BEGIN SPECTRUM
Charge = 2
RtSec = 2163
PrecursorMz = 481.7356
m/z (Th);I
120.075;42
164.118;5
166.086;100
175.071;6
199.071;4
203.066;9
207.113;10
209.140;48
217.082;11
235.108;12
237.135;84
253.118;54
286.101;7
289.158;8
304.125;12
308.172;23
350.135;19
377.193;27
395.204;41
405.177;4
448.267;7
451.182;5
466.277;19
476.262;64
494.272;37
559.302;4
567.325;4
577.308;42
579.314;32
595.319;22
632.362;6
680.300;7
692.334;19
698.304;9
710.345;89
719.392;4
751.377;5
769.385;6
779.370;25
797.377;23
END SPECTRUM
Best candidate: HVASVTDSF, 99%
Modifications: none
Precursor mass error: +6.4 ppm
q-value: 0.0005
Protein's organism: Homo sapiens
Measured neutral mass: 961.457 Da
Order taken from the database: H1-V2
Annotation:
166.09 y1
710.35 b7
237.14 b2
476.26 b5-H2O
253.12 y2
209.14 a2
577.31 b6-H2O
395.20 b4
494.27 b5
377.19 b4-H2O
779.37 b8-H2O
797.38 b8
308.17 b3
595.32 b6
466.28 a5
350.14 y3-H2O
692.33 b7-H2O
235.11 y2-H2O
217.08 int(TD)
203.07 int(DS)
289.16 b6-H2O++
769.39 a8
175.07 int(DS-CO)
451.18 y4-H2O
199.07 int(TD-H2O)
567.33 a6

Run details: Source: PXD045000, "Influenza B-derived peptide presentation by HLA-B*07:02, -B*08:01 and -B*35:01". The biological source of the sample is Homo sapiens. Was there a digestion step? No, the peptides were measured without protease treatment. Measured on Q Exactive.